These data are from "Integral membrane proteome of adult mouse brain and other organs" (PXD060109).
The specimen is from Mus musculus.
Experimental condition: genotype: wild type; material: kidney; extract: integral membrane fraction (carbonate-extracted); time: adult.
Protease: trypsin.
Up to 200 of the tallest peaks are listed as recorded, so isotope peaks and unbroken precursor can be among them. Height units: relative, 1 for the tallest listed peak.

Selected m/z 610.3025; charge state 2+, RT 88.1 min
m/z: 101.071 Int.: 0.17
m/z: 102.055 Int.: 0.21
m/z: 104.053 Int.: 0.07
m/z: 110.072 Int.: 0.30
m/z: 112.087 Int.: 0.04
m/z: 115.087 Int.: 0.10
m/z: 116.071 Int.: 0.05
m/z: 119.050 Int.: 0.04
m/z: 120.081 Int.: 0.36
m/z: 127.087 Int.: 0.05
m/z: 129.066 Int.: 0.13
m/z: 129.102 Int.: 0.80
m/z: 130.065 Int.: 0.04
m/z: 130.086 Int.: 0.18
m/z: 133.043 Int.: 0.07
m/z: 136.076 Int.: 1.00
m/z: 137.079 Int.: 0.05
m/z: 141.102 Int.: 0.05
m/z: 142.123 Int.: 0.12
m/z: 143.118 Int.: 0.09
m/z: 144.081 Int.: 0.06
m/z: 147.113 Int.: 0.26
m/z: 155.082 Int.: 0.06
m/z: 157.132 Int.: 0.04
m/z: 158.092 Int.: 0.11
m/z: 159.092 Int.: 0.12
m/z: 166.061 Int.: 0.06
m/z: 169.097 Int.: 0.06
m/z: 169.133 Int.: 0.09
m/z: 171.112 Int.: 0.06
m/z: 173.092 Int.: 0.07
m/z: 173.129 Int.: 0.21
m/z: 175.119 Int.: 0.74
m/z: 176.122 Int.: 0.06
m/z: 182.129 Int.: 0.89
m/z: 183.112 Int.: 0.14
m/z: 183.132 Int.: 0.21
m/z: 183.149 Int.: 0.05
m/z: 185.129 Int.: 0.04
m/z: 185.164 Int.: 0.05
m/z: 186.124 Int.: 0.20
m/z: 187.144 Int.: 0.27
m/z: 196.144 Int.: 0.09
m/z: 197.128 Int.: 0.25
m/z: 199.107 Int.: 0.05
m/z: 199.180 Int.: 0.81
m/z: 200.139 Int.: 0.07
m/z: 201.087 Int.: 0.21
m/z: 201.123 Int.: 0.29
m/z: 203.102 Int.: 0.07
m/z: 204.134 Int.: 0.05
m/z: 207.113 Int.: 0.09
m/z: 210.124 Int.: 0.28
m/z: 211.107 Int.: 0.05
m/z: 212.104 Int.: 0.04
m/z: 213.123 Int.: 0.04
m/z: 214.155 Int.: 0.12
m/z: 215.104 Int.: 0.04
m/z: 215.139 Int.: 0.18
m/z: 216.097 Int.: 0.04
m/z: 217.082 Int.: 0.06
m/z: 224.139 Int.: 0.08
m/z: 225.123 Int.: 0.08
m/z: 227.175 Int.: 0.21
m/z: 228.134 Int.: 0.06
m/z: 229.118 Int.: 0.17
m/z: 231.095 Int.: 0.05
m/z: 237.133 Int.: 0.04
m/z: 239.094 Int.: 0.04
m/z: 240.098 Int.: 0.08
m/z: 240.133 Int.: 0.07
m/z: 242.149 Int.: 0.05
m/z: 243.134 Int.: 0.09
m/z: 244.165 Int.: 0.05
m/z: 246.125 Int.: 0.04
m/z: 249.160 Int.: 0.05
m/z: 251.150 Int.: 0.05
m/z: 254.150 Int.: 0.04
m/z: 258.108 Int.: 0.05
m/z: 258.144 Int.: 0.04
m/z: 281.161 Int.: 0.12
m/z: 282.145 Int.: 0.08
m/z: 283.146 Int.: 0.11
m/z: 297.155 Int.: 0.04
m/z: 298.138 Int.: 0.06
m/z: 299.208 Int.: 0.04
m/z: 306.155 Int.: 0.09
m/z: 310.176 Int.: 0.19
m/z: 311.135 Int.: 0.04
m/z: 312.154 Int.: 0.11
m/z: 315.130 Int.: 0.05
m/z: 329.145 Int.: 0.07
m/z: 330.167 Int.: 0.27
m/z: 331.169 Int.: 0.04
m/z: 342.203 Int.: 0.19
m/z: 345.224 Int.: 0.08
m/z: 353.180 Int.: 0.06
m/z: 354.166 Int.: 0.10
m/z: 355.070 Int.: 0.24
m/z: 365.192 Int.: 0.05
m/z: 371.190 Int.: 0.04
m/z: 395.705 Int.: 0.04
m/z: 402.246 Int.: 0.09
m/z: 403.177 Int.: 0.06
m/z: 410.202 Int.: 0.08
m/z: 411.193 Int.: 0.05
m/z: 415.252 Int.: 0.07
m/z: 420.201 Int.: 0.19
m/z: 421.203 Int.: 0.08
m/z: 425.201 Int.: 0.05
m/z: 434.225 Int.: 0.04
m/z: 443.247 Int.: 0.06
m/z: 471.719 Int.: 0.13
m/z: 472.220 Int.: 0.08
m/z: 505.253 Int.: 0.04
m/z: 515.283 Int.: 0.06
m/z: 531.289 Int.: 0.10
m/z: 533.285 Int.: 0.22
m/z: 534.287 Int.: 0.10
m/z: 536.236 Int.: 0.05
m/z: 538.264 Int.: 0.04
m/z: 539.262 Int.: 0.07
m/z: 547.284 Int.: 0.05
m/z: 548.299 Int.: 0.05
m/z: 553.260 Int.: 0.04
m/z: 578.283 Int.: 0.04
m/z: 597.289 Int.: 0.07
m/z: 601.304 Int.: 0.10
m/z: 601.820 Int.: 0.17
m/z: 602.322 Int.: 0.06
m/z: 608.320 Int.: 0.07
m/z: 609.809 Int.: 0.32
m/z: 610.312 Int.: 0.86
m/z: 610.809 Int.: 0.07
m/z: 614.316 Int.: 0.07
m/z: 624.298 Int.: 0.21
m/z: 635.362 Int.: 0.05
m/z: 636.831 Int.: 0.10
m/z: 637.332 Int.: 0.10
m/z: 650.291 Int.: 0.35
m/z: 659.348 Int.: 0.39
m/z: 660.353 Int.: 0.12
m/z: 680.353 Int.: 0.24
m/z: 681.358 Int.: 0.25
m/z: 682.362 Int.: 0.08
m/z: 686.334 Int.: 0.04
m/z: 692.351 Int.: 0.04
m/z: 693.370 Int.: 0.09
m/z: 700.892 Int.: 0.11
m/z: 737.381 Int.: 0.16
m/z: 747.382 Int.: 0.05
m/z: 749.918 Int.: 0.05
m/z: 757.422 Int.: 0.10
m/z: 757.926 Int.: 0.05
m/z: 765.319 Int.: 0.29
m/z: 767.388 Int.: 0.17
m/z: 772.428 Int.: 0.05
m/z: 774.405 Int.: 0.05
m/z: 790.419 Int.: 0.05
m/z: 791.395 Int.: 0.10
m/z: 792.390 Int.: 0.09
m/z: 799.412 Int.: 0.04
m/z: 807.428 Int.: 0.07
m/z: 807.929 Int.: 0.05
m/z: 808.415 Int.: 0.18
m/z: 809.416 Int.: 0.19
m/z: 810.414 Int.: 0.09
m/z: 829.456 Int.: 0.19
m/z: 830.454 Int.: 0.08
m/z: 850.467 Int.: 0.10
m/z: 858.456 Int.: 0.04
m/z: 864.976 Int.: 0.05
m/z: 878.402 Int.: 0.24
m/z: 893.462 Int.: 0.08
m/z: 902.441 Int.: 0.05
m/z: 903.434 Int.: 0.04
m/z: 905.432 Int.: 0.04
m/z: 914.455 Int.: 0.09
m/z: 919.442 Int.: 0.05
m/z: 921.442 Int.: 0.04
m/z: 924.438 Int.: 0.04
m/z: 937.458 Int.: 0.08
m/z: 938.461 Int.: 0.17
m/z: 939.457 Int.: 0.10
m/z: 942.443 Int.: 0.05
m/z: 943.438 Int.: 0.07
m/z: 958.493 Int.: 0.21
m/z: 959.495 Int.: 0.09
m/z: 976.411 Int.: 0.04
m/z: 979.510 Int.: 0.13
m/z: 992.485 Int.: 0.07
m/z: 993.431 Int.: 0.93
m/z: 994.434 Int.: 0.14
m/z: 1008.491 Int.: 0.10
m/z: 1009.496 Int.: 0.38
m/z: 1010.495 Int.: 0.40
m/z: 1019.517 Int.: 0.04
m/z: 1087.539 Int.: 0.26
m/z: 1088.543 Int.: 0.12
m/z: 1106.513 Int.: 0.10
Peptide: LIDLDSC(cam)IDR
Est. probability: 99%
Runners-up: none close
Theoretical neutral mass: 1218.5914 Da | Precursor error: -0.8 ppm | Bonds covered: 6 of 9 | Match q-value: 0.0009 | Protein match: Bis(5'-adenosyl)-triphosphatase enpp4 (Enpp4, Q8BTJ4) | Protein positions: 251-260 | Organism: Mus musculus | Measured neutral mass: 1218.590 Da | Order not fixed by the main ion series: S6-D9
Fragment matches:
y_1: 175.119
y_5: 650.291
y_6: 765.319
y_7: 878.402
y_8: 993.431
y_9: 1106.513
b_2: 227.175
b_3: 342.203
y_1-NH3: 158.092
y_8-NH3: 976.411
a_2: 199.180
immonium R-NH3: 112.087
immonium C(cam): 133.043
y_1+i: 176.122
y_8+i: 994.434
Further peaks fit a co-eluting peptide: QLELLAQDYK, charge 2, m/z 610.83; its peaks: y_1 147.113, b_2 242.149, y_2 310.176, b_3 371.190, y_3 425.201, y_4 553.260, y_5 624.298, y_6 737.381, y_7 850.467, y_8 979.510